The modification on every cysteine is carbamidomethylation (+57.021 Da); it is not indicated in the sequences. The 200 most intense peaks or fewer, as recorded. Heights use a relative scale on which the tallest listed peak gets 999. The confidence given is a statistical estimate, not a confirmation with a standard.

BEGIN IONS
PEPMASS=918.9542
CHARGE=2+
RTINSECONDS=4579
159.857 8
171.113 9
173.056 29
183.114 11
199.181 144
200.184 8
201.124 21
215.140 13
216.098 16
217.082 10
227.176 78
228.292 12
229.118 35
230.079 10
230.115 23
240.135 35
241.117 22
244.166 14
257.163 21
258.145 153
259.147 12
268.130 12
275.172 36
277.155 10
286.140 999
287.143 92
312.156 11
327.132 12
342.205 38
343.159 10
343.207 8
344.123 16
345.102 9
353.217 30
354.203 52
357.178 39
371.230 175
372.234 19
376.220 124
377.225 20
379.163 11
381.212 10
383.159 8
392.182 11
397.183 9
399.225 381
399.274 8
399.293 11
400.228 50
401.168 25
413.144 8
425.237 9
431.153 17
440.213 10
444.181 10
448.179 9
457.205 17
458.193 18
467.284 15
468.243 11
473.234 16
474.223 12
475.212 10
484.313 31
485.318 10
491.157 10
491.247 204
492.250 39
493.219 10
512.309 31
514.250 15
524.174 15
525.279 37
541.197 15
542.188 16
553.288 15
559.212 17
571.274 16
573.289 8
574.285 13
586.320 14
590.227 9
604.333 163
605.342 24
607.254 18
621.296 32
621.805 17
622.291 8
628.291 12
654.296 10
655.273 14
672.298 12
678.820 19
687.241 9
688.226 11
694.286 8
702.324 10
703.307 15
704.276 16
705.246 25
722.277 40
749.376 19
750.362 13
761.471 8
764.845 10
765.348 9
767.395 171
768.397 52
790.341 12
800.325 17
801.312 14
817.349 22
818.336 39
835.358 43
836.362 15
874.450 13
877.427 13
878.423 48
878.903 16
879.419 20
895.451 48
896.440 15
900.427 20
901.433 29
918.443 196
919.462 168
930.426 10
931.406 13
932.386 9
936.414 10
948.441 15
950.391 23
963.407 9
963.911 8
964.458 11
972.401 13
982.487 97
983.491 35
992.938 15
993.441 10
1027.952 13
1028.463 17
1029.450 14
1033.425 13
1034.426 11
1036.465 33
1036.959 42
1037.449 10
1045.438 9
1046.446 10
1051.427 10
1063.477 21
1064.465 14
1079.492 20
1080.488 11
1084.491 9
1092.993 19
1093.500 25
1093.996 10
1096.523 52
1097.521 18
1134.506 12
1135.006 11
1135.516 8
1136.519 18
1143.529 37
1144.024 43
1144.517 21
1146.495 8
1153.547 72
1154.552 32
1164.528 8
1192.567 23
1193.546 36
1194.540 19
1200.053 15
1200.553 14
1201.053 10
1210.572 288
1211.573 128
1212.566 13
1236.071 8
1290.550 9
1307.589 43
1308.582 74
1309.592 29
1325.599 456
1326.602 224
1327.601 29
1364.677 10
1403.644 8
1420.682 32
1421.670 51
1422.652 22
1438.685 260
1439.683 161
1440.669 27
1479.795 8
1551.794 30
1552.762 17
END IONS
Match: GDIIIDGGNSQYLDTQK
Confidence: near certain
Other contenders: -
Calculated mass: 1835.8901 Da | Error: +2.0 ppm | Share of listed intensity explained: 70% | Source protein: 6-phosphogluconate dehydrogenase, decarboxylating (733113, Q1HPX8) | Protein positions: 97-113 | Taxon: Bombyx mori | Neutral mass: 1835.894 Da
Explained peaks: 173.056 [b2]; 199.181 [internal II-CO]; 200.184 [internal II-CO M+1]; 201.124 [internal DI-CO]; 216.098 [internal SQ]; 217.082 [internal DT]; 227.176 [internal II]; 229.118 [internal DI]; 230.079 [internal DGG]; 230.115 [internal TQ]; 257.163 [y2-H2O]; 258.145 [a3]; 259.147 [a3 M+1]; 268.130 [b3-H2O]; 275.172 [y2]; 277.155 [internal YL]; 286.140 [b3]; 287.143 [b3 M+1]; 342.205 [internal DII]; 343.207 [internal DII M+1]; 344.123 [internal DGGN]; 371.230 [a4]; 372.234 [a4 M+1]; 376.220 [y3]; 377.225 [y3 M+1]; 379.163 [internal SQY]; 381.212 [b4-H2O]; 392.182 [internal YLD]; 399.225 [b4]; 400.228 [b4 M+1]; 473.234 [y4-H2O]; 474.223 [y4-NH3]; 484.313 [a5]; 485.318 [a5 M+1]; 491.247 [y4]; 492.250 [y4 M+1]; 512.309 [b5]; 586.320 [y5-H2O]; 604.333 [y5]; 654.296 [y12-H2O^2]; 750.362 [y6-NH3]; 767.395 [y6]; 768.397 [y6 M+1]; 878.423 [y7-NH3]; 879.419 [y7-NH3 M+1]; 895.451 [y7]; 982.487 [y8]; 983.491 [y8 M+1]; 1096.523 [y9]; 1097.521 [y9 M+1]; 1136.519 [y10-NH3]; 1153.547 [y10]; 1154.552 [y10 M+1]; 1192.567 [y11-H2O]; 1193.546 [y11-NH3]; 1194.540 [y11-NH3 M+1]; 1210.572 [y11]; 1211.573 [y11 M+1]; 1212.566 [y11 M+2]; 1307.589 [y12-H2O]; 1308.582 [y12-NH3]; 1309.592 [y12-NH3 M+1]; 1325.599 [y12]; 1326.602 [y12 M+1]; 1327.601 [y12 M+2]; 1420.682 [y13-H2O]; 1421.670 [y13-NH3]; 1438.685 [y13]; 1439.683 [y13 M+1]

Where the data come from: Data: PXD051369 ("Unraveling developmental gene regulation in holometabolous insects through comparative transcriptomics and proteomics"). Sampled organism(s): Bombyx mori. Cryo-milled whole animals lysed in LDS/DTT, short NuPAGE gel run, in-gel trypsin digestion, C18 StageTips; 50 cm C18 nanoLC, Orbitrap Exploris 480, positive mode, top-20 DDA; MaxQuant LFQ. Experimental condition: material: whole animal; time: egg, freshly laid (white); stage: egg. Protease: trypsin. Instrument = Orbitrap Exploris 480; fragmentation = HCD.